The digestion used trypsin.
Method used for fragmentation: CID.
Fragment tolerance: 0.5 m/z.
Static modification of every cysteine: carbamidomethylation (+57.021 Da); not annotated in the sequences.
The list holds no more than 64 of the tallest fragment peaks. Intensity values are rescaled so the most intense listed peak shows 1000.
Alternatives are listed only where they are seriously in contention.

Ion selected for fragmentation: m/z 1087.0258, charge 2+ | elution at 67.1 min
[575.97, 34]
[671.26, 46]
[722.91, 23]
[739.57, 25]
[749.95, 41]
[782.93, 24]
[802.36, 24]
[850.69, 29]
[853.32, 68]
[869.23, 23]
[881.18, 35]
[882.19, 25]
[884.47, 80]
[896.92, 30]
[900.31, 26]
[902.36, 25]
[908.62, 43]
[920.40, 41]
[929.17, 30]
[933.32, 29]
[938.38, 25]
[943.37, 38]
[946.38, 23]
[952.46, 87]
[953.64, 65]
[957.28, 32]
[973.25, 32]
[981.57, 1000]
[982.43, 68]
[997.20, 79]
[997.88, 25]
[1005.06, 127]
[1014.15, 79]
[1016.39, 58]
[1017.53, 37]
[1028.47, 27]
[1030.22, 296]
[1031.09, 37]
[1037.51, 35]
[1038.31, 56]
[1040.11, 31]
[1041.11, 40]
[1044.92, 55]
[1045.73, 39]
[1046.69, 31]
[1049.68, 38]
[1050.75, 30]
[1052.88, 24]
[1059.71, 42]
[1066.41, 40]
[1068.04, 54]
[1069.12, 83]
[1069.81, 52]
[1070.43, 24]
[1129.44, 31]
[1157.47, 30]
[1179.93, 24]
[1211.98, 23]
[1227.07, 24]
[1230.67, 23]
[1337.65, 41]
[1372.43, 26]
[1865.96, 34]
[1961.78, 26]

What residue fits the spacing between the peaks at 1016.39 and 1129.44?
The match is leucine or isoleucine (L/I): gap 113.05, residue mass 113.08.

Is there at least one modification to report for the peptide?
No.

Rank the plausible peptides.
NPPPPEGIEIIYNYGKEDQ (confidence 99%)

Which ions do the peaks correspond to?
853.32: y_7, 1016.39: y_8, 1129.44: y_9, 884.47: y_15^2, 1961.78: y_17, 981.57: y_17^2, 1030.22: y_18^2, 802.36: b_8, 1157.47: b_11, 671.26: b_7-H2O, 1005.06: b_18-H2O^2, 1017.53: y_8 M+1

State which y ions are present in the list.
y7, y8, y9, y15, y17 and y18.